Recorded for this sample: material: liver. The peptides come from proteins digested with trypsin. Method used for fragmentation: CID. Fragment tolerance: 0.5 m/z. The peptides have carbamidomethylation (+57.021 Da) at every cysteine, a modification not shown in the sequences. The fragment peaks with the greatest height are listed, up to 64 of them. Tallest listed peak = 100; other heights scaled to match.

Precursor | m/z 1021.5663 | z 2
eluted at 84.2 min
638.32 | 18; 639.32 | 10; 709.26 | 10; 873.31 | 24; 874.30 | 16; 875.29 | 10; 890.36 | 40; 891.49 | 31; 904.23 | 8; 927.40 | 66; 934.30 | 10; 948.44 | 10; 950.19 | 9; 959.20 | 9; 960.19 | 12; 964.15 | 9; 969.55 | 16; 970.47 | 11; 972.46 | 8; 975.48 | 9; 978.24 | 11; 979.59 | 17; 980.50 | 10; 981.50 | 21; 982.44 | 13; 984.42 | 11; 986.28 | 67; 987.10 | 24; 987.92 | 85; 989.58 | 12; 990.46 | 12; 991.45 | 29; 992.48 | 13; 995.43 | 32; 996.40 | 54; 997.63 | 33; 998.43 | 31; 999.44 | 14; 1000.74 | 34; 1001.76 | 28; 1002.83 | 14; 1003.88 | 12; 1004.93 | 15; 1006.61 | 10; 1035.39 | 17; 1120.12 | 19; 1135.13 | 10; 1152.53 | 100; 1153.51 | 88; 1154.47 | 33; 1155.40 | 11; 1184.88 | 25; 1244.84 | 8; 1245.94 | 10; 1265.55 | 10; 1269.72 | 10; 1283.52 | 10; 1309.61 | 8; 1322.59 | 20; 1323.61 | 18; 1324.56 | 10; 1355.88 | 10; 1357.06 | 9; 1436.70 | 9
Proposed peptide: M(ox)VNVFLGIPFAQAPVGPLR
Confidence: 0.90
Other possibilities: none close
Molecular formula: C96H152N24O23S
Calculated monoisotopic mass: 2041.1183 Da
Error: -0.1 ppm
Intensity explained: 25%
Bonds covered: 5 of 18
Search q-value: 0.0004
Residues whose order the peaks leave open: M1-L6, P9-Q12, P14-R19
Marked peaks: y6 at 638.32, y7 at 709.26, b8-NH3 at 873.31, b8-NH3 13C at 874.30, b8 at 890.36, y11 at 1152.53, y11 13C at 1153.51, y12 at 1265.55, y13 at 1322.59, y13 13C at 1323.61